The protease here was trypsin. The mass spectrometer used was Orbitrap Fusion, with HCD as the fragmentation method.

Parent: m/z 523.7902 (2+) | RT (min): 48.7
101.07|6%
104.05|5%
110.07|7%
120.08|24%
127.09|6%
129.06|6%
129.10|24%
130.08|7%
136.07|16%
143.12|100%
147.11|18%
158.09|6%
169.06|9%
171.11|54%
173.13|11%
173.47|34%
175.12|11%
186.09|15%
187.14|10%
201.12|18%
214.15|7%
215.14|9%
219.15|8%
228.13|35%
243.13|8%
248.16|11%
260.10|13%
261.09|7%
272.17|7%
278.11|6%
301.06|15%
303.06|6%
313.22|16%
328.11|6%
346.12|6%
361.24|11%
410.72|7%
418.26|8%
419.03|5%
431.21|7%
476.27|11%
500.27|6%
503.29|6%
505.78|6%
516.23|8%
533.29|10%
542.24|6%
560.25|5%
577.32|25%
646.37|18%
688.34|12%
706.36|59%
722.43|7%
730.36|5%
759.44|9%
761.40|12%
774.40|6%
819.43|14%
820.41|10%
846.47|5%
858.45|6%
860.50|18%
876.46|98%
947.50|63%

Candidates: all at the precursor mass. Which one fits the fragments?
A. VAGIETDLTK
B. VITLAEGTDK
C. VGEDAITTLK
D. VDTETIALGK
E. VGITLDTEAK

It's A: VAGIETDLTK.

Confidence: 0.99
Assigned peaks: 101.07 = int(AG-CO) | 129.06 = int(AG) | 129.10 = y1-H2O | 130.08 = y1-NH3 | 143.12 = a2 | 147.11 = y1 | 171.11 = b2 | 187.14 = int(LT-CO) | 215.14 = int(LT) | 228.13 = b3 | 243.13 = int(IE) | 248.16 = y2 | 328.11 = int(ETD-H2O) | 346.12 = int(ETD) | 361.24 = y3 | 431.21 = int(TDLT) | 476.27 = y4 | 577.32 = y5 | 688.34 = y6-H2O | 706.36 = y6 | 858.45 = y8-H2O | 876.46 = y8 | 947.50 = y9